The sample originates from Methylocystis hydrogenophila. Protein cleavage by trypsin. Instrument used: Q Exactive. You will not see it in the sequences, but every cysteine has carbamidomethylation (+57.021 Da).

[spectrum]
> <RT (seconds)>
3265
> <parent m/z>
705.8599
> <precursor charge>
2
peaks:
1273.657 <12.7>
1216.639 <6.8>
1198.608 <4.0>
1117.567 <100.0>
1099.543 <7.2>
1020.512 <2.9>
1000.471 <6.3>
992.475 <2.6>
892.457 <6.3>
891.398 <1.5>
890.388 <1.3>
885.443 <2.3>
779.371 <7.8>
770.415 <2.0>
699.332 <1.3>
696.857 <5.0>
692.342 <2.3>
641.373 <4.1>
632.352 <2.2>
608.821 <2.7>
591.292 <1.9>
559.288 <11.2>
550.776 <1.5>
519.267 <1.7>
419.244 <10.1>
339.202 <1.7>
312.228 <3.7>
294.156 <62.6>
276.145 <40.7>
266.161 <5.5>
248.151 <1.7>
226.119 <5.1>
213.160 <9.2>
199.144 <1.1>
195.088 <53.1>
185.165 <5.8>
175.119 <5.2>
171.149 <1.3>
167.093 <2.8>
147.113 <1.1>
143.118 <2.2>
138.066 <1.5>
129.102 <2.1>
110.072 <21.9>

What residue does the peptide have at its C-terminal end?
Arginine, written R.

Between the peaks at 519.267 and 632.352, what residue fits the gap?
The step is 113.085; leucine or isoleucine (L/I) has residue mass 113.084 and matches it.

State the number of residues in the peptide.
It contains 13 residues.

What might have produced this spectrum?
HGVPQLSTGDMLR
Estimated confidence: 99%

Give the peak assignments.
- y10, 1117.567
- b3, 294.156
- b2, 195.088
- b3-18, 276.145
- immonium H, 110.072
- y12, 1273.657
- y10^2, 559.288
- y3, 419.244
- y7, 779.371
- y11, 1216.639
- y8, 892.457
- a3, 266.161
- y1, 175.119
- PQ internal, 226.119
- parent-18^2, 696.857
- y9, 1020.512
- a2, 167.093
- y11^2, 608.821
- b10, 992.475
- y6, 692.342
- b6, 632.352
- y5, 591.292
- b5, 519.267
- PQL internal, 339.202
- y10-17^2, 550.776

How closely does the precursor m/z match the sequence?
The expected m/z is 705.8615, making the error -2.3 ppm.

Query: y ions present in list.
y1, y3, y5, y6, y7, y8, y9, y10, y11 and y12.